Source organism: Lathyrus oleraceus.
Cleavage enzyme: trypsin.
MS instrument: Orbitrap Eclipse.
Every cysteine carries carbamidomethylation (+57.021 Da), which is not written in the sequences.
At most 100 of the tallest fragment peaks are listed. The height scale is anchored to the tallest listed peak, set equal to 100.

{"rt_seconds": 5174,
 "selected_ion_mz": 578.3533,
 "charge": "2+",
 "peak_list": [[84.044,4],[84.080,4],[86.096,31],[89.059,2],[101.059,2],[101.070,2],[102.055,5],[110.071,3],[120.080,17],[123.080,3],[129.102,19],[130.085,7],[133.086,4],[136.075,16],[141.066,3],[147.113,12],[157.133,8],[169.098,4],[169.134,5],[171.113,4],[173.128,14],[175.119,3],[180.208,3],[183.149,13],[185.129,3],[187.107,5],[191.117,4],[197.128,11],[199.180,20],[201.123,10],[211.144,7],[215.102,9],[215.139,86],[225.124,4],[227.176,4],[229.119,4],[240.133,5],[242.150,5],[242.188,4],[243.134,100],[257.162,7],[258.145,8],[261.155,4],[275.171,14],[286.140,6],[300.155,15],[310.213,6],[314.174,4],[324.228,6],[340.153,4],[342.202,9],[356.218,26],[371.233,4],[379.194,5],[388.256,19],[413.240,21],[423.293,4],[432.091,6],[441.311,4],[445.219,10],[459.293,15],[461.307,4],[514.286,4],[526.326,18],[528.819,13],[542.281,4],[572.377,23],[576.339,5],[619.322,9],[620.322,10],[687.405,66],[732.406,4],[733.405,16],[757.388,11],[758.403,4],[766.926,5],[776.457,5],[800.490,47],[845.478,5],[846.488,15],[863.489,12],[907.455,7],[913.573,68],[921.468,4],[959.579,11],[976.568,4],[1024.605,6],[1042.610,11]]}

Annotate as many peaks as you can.
84.044 imm E-H2O, 84.080 imm K-NH3, 86.096 imm L/I, 101.070 imm Q, 102.055 imm E, 129.102 y1-H2O+, 130.085 y1-NH3+, 147.113 y1+, 157.133 internal LA-CO, 185.129 internal LA, 199.180 internal LI-CO, 201.123 internal ID-CO, 215.139 a2+, 225.124 b2-H2O+, 227.176 internal LI, 229.119 internal ID, 242.150 internal IQ, 243.134 b2+, 257.162 y2-H2O+, 258.145 y2-NH3+, 275.171 y2+, 300.155 internal DLA, 342.202 internal LID, 356.218 b3+, 371.233 y3-NH3+, 388.256 y3+, 413.240 internal IDLA, 459.293 y4+, 572.377 y5+, 687.405 y6+, 800.490 y7+, 913.573 y8+, 1024.605 y9-H2O+, 1042.610 y9+

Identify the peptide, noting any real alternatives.
LELIDLAIQK (prob. 0.99)